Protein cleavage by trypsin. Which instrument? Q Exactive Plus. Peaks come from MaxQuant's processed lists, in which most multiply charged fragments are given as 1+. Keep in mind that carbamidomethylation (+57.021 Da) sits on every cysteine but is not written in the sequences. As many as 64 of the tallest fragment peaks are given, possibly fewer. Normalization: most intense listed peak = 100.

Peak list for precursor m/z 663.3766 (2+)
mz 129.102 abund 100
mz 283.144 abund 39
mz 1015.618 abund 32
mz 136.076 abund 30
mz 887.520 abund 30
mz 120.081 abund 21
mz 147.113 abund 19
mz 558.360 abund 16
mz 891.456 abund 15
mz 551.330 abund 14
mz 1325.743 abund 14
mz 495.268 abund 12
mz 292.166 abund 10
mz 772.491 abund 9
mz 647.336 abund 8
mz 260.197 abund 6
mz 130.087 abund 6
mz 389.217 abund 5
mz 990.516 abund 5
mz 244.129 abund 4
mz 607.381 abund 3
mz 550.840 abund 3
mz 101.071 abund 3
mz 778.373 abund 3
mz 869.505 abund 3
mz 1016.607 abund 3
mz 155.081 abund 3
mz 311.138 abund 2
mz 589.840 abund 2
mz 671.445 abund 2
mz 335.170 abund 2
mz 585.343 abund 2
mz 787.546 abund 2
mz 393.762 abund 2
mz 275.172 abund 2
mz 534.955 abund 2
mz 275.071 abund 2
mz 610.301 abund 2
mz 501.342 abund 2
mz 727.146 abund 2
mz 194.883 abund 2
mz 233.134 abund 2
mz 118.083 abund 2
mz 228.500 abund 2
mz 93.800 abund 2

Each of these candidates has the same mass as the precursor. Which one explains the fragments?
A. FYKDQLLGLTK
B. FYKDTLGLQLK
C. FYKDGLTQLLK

Chosen: B (FYKDTLGLQLK). Matched b and y ions stand at 6 for A, 10 for B and 8 for C.

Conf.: 0.99
Peak annotations:
m/z 101.071: imm Q
m/z 120.081: imm F
m/z 129.102: y1-H2O
m/z 130.087: y1-NH3
m/z 136.076: imm Y
m/z 147.113: y1
m/z 244.129: internal KD
m/z 260.197: y2
m/z 283.144: a2
m/z 292.166: internal YK
m/z 311.138: b2
m/z 501.342: y4
m/z 558.360: y5
m/z 589.840: y10 2+
m/z 671.445: y6
m/z 772.491: y7
m/z 869.505: y8-H2O
m/z 887.520: y8
m/z 1015.618: y9
m/z 1325.743: precursor